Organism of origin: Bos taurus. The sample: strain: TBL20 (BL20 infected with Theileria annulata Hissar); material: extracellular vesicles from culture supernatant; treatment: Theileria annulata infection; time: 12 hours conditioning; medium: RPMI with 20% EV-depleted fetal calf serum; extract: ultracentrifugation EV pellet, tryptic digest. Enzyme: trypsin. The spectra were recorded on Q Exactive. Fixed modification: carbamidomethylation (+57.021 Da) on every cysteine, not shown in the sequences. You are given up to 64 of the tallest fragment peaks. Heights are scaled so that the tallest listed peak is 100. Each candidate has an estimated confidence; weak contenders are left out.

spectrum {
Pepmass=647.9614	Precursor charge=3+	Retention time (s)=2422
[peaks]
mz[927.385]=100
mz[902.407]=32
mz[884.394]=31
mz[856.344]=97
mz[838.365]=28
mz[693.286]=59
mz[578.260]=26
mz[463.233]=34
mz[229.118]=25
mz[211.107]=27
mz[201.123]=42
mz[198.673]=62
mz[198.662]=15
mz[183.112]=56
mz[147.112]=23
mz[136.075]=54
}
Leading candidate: EKETEDGIIAYDDCGVK
Match probability: 90%
Close rivals: none
Modifications: only the fixed ones
Monoisotopic mass: 1940.8673 Da
Error: -2.6 ppm
Explained intensity: 64%
Cleavages seen: 7 of 16
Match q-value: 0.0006
Taxon: Bos taurus
Precursor neutral mass: 1940.862 Da
Annotation: 136.075 is immonium Y, 147.112 is y1, 463.233 is y4, 578.260 is y5, 693.286 is y6, 856.344 is y7, 884.394 is b8-18, 902.407 is b8, 927.385 is y8